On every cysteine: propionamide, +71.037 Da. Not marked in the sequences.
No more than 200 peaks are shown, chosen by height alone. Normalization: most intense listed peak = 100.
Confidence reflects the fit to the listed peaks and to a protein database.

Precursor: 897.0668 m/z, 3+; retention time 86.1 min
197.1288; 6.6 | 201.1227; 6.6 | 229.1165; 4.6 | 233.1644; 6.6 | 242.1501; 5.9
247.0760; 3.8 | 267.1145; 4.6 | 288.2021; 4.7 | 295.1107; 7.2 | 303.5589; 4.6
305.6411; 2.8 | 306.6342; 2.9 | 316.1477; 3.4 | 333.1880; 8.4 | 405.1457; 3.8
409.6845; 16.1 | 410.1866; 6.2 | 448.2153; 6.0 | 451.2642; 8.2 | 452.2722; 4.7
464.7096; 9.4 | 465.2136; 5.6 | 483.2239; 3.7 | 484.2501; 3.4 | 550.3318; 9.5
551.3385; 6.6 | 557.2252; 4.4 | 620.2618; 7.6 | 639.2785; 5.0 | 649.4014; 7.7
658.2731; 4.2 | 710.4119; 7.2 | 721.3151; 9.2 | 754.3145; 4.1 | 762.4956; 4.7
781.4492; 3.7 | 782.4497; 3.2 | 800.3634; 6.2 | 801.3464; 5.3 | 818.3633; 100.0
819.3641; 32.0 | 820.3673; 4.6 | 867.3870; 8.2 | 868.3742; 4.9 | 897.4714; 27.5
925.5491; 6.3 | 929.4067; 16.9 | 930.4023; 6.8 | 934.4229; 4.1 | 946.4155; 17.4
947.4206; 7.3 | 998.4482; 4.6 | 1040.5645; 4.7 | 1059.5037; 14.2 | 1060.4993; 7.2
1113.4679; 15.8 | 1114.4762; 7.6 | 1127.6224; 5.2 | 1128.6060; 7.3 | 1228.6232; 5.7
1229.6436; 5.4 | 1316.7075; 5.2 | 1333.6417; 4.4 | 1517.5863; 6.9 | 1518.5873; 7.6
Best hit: M[+15.9949]FSSGIDLMDMASDLLQPTGDDSAR
Assignment confidence: 99%
Modifications: oxidation on M1
Formula: C110H177N29O43S3
Precursor error: +2.5 ppm
Matched intensity: 67%
From protein: Delta(3,5)-Delta(2,4)-dienoyl-CoA isomerase, mitochondrial (ECH1, A0A3Q1LZE5)
Organism: Bos taurus
Order not shown by the fragments: M1-F2, S3-I6, M9-D10, M11-D14, G20-D21, S23-R25
Ion assignments: [(818.3633, "y8+"), (819.3641, "y8+ M+1"), (946.4155, "y9+"), (929.4067, "y9-NH3+"), (409.6845, "y8++"), (1113.4679, "b10+"), (1059.5037, "y10+"), (464.7096, "y9-H2O++"), (721.3151, "y7+"), (333.1880, "y3+"), (867.3870, "b8+"), (620.2618, "y6+"), (1114.4762, "b10+ M+1"), (1518.5873, "b14+ M+1"), (947.4206, "y9+ M+1"), (295.1107, "b2+"), (1060.4993, "y10+ M+1"), (1517.5863, "b14+"), (930.4023, "y9-NH3+ M+1"), (201.1227, "ID-CO internal"), (800.3634, "y8-H2O+"), (410.1866, "y8++ M+1"), (448.2153, "y4+"), (242.1501, "LQ internal"), (465.2136, "y9-H2O++ M+1"), (801.3464, "y8-NH3+"), (639.2785, "b6+"), (267.1145, "a2+"), (820.3673, "y8+ M+2"), (229.1165, "ID internal"), (754.3145, "b7+"), (247.0760, "MD internal"), (405.1457, "DMAS internal"), (316.1477, "SDL internal")]
Another precursor seems to contribute: TPVADLLASFNDQSTSDYLVVYLR, charge 3, m/z 896.46; its peaks: y2+ 288.2021, y3+ 451.2642, y4+ 550.3318, y5+ 649.4014, b7+ 710.4119, b8+ 781.4492, y7+ 925.5491

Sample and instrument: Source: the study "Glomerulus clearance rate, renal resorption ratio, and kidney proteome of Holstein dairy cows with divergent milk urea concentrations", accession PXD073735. Organism(s): Bos taurus. Conditions of this sample: strain: German Holstein; material: kidney cortex and medulla; medium: total mixed ration, 15% crude protein. Proteins were proteolysed with trypsin. Source instrument: Q Exactive HF.